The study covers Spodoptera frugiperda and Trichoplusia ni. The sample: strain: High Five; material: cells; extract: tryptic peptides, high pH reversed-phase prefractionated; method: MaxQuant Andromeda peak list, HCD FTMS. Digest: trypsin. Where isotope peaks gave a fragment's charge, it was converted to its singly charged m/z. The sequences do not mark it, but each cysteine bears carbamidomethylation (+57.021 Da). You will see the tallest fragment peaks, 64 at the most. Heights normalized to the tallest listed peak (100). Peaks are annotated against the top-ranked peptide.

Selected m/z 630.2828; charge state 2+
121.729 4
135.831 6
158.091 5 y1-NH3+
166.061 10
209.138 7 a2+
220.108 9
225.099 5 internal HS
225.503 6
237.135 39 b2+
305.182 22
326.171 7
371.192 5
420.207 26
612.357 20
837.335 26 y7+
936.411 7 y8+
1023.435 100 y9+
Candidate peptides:
  VHSVGWSCDGR 0.90
Elemental formula: C52H78N18O17S | Calculated mass: 1258.5513 Da | Precursor mass error: -0.2 ppm | Intensity explained: 62% | Cleavages seen: 3 of 10 | Residues whose order the peaks leave open: V1-H2, G5-R11